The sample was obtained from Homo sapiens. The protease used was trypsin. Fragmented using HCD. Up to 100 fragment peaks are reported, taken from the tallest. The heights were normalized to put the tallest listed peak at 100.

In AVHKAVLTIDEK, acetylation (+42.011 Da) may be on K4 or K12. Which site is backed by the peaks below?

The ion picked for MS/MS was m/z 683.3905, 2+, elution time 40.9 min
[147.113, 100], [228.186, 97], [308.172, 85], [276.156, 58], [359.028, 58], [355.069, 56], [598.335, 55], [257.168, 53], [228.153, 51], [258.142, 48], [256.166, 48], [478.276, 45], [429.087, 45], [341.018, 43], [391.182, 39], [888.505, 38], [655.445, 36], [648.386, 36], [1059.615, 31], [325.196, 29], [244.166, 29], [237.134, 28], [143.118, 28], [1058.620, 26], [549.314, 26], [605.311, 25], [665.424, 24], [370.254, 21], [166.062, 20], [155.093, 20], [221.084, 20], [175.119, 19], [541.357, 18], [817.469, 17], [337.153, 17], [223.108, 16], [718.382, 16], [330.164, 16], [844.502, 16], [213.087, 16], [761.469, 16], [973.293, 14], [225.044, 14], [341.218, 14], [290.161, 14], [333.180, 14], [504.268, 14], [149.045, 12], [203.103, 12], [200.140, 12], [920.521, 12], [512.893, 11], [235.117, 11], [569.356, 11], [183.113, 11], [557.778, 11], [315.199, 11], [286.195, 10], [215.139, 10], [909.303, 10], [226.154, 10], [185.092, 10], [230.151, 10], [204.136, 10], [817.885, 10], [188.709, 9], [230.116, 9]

The modification must be on K4, not on K12, to fit y1 at 147.113, y2 at 276.156 and b4 at 478.276. The site is K4: AVHK(ac)AVLTIDEK.

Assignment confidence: 0.90
Marked peaks: 147.113 (y1); 276.156 (y2); 391.182 (y3); 504.268 (y4); 605.311 (y5); 817.469 (y7); 888.505 (y8); 1058.620 (y9); 598.335 (y10(2+)); 308.172 (b3); 478.276 (b4); 549.314 (b5); 648.386 (b6); 761.469 (b7); 258.142 (y2-H2O); 290.161 (b3-H2O); 844.502 (b8-H2O); 143.118 (a2); 330.164 (int. TID); 341.218 (int. K(ac)AV); 1059.615 (y9+i)